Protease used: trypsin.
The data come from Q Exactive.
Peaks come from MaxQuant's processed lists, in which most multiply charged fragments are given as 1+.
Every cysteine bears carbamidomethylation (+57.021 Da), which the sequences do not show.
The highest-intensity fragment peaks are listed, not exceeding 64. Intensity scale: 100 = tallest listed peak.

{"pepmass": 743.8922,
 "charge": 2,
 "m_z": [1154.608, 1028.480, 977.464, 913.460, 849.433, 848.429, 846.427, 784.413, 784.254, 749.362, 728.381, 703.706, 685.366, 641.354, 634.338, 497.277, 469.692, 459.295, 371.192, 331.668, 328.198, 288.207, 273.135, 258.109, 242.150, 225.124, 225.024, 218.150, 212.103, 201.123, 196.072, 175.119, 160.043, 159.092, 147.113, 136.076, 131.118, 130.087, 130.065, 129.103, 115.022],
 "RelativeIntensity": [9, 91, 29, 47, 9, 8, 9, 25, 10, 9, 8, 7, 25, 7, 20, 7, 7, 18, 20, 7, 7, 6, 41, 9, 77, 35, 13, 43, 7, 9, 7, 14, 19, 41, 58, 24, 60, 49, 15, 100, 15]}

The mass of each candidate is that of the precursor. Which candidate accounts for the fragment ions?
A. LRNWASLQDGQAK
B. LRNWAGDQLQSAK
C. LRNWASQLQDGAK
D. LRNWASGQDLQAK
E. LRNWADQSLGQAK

Which one? D, LRNWASGQDLQAK. Matches (b and y ions) = 5 for A, 4 for B, 5 for C, 8 for D and 4 for E.

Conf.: 0.99
Fragment ions:
  129.10 y1-H2O
  130.09 y1-NH3
  147.11 y1
  159.09 W immonium
  201.12 y2-NH3
  218.15 y2
  328.20 y3-H2O
  371.19 y7-H2O++
  459.30 y4
  641.35 b5
  728.38 b6
  846.43 y8
  913.46 b8
  1028.48 b9